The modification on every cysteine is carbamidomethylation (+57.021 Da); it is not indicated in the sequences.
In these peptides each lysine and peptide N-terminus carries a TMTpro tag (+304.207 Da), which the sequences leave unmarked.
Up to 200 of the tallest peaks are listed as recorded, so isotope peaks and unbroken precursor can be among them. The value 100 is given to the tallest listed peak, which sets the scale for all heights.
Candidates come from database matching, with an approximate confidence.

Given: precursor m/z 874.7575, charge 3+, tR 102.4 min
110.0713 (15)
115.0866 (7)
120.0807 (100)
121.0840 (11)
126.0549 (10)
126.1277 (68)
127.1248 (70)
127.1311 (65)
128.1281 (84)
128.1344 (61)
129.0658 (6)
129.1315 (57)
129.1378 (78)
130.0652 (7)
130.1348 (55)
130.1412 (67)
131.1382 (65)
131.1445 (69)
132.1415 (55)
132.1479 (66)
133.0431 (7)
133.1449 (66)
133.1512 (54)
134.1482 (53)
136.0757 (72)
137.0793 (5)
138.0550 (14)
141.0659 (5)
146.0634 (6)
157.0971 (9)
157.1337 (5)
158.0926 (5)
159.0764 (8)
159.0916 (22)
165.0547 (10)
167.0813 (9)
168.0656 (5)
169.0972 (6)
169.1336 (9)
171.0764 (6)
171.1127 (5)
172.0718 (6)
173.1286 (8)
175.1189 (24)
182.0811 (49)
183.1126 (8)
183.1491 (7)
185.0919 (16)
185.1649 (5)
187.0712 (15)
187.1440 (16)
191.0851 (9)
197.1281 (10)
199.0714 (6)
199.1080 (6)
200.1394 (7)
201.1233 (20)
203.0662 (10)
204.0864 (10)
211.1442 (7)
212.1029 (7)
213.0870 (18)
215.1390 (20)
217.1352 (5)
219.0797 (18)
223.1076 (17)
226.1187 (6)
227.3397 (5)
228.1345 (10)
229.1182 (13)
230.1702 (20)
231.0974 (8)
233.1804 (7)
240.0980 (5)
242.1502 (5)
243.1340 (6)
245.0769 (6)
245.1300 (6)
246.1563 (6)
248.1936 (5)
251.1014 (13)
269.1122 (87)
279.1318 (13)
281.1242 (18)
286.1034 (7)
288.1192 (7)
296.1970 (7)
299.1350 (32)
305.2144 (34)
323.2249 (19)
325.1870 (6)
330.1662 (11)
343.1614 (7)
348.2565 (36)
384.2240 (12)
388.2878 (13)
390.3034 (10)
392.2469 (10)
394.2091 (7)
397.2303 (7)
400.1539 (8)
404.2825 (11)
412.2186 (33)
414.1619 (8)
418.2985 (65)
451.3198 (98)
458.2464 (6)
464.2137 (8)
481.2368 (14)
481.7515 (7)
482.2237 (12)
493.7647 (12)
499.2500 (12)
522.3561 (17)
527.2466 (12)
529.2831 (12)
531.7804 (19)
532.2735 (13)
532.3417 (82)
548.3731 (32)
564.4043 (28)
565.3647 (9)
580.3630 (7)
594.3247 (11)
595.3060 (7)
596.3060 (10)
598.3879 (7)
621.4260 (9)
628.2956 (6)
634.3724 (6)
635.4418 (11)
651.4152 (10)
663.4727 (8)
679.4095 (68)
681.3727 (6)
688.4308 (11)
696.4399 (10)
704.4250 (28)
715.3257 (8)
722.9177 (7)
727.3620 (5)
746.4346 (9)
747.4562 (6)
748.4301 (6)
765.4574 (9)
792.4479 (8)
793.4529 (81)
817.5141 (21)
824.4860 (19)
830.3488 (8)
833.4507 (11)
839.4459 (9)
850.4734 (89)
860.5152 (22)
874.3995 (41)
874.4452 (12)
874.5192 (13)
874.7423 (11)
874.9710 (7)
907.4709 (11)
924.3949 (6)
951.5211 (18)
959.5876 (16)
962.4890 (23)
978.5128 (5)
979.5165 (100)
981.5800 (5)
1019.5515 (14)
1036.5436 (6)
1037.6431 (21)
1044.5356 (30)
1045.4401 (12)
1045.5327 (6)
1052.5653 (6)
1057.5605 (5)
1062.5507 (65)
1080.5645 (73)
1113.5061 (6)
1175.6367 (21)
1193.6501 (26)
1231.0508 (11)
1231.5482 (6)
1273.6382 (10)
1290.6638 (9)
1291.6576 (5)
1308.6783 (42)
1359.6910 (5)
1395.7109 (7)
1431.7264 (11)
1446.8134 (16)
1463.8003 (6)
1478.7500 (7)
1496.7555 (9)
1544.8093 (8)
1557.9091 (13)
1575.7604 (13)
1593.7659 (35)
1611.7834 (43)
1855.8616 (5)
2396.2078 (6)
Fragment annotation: y1 +Y 182.08, y2 +S 269.11, y3 +M 400.15, b1 +L 418.30, b2 +N 532.34, b3 +F 679.41, b4 +N 793.45, b5 +G 850.47, b6 +E 979.52, b7 +T 1080.56, b8 +L 1193.65, b9 +D 1308.68, b10 +S 1395.71, b11 +T 1496.76, b12 +D 1611.78, y2-H2O 251.10, b5-NH3 833.45, b6-NH3 962.49, b7-H2O 1062.55, b8-H2O 1175.64, b9-H2O 1290.66, b11-H2O 1478.75, b12-H2O 1593.77, a1 390.30, a3 651.42, a4 765.46, a6 951.52, a7 1052.57, PS-CO internal 157.10, GE-CO internal 159.08, PS-H2O internal 167.08, NG internal 172.07, LS-CO internal 173.13, LS-H2O internal 183.11, PS internal 185.09, GE internal 187.07, TL-CO internal 187.14, MS-CO internal 191.09, TL-H2O internal 197.13, NL-CO internal 200.14, LS internal 201.12, DS internal 203.07, DP internal 213.09, TL internal 215.14, LM-CO internal 217.14, MS internal 219.08, NL internal 228.13, LD internal 229.12, ET internal 231.10, LM internal 245.13, PSN-H2O internal 281.12, GET internal 288.12, PSN internal 299.14, TLD internal 330.17, PSNL internal 412.22, DPSN internal 414.16, PSNLS internal 499.25, imm F 120.08, imm Y 136.08, cleaved tag 305.21, tag reporter 126.13, tag reporter 127.12, tag reporter 127.13, tag reporter 128.13, tag reporter 128.13, tag reporter 129.13, tag reporter 129.14, tag reporter 130.13, tag reporter 130.14, tag reporter 131.14, tag reporter 131.14, tag reporter 132.14, tag reporter 132.15, tag reporter 133.14, tag reporter 133.15, tag reporter 134.15, imm F M+1 121.08, imm Y M+1 137.08, b9-H2O M+1 1291.66
Suggested sequence: LNFNGETLDSTDPSNLSLMSY
How sure: very strong
Mods: only the fixed ones
Chemical formula: C107[13C]7H177N25[15N]2O41S
Theoretical neutral mass: 2621.2492 Da
Explained intensity: 66%
Backbone bonds with an ion: 15 of 20
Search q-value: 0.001
Protein: NLR family member X1 (Nlrx1, Q5FVQ8)
Protein positions: 402-422
Species: Rattus norvegicus
Measured neutral mass: 2621.251 Da
Cleavage: one end was not made by the enzyme
Stretches of unproven order: P13-L18

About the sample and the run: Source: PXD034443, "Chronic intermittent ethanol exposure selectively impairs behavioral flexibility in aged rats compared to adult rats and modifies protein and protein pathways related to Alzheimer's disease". Sample species: Rattus norvegicus. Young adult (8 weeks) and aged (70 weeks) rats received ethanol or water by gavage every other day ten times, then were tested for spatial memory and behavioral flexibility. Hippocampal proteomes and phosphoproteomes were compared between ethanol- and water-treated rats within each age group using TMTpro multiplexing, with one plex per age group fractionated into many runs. Recorded for this sample: material: hippocampus; time: young adult (8 weeks old at start); tmt mix: ethanol gavage and water gavage rats; fraction: 23. The protein sample was treated with trypsin for digestion. Tandem mass spectra were obtained on Q Exactive HF.